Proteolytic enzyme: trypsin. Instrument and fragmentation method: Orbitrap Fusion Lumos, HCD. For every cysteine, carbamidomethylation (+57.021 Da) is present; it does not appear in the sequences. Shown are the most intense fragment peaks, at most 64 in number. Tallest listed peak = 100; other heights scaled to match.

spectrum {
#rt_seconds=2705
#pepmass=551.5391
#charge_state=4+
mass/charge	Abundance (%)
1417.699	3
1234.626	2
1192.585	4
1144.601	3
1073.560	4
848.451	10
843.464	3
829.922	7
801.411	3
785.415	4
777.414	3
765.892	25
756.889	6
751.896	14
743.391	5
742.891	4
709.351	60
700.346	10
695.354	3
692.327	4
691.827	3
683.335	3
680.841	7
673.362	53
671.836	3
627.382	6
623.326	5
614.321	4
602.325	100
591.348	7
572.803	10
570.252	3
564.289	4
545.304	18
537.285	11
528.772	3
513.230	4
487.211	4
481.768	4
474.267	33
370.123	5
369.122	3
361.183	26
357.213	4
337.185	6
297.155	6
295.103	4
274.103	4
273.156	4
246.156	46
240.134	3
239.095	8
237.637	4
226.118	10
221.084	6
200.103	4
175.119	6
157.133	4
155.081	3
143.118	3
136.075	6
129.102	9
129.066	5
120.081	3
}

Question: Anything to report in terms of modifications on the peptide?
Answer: Nope.

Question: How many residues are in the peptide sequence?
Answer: Length: 21 residues.

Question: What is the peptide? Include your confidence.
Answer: {"KEVKYEAPQATDGLAGALDAR": "99%"}

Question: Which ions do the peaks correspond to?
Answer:
129.066	int(AG)
136.075	imm(Y)
175.119	y(1)
200.103	int(QA)
226.118	int(PQ)
237.637	y(4)++
240.134	b(2)-H2O
246.156	y(2)
273.156	y(5)++
274.103	int(TDG)
297.155	int(APQ)
337.185	y(7)++
357.213	b(3)
361.183	y(3)
474.267	y(4)
513.230	int(PQATD)
528.772	b(9)-NH3++
537.285	b(9)++
545.304	y(5)
564.289	b(10)-NH3++
570.252	int(PQATDG)
572.803	b(10)++
602.325	y(6)
614.321	b(11)-H2O++
623.326	b(11)++
671.836	b(12)-H2O++
673.362	y(7)
680.841	b(12)++
700.346	b(13)-H2O++
709.351	b(13)++
756.889	b(14)-H2O++
765.892	b(14)++
777.414	b(6)
801.411	b(15)++
829.922	b(16)++
843.464	y(9)
848.451	b(7)
1073.560	b(9)
1144.601	b(10)
1417.699	b(13)